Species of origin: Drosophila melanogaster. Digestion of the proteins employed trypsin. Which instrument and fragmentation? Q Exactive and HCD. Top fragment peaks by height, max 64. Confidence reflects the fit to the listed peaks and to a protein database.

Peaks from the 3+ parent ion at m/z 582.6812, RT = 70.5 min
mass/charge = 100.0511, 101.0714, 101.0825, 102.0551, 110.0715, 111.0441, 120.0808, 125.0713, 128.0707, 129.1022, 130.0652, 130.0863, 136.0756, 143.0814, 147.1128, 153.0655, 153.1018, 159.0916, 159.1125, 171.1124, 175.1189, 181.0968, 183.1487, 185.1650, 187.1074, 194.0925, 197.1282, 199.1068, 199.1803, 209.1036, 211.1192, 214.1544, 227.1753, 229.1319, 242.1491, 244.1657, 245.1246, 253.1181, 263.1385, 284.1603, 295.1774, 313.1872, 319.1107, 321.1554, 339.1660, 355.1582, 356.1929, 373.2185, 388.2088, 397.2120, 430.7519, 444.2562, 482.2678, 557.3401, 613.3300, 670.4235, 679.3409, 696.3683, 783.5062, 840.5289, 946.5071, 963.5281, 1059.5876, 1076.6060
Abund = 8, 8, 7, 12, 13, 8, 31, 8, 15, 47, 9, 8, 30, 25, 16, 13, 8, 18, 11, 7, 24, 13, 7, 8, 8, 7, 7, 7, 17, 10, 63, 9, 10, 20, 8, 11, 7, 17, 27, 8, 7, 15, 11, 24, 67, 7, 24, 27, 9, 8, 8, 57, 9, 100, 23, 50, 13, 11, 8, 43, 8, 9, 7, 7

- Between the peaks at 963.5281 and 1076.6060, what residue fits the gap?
  Subtraction gives 113.0779, which matches the residue mass of leucine or isoleucine (L/I) (113.0841).

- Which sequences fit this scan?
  {"QLKPGDGPIGLILAPTR": "99%"}

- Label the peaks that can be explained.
  557.3401 = y5, 444.2562 = y4, 670.4235 = y6, 840.5289 = y8, 373.2185 = y3, 175.1189 = y1, 356.1929 = y3-NH3, 679.3409 = b7-NH3, 696.3683 = b7, 388.2088 = b8-H2O++, 963.5281 = b10, 214.1544 = a2, 482.2678 = b10++, 242.1491 = b2, 783.5062 = y7, 397.2120 = b8++, 101.0714 = a1, 946.5071 = b10-NH3, 1076.6060 = b11, 1059.5876 = b11-NH3

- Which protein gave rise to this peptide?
  ATP-dependent RNA helicase DDX42 (DmRH27, Q9VTC1), residues 336 to 352.

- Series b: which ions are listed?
  b2, b7, b8, b10 and b11.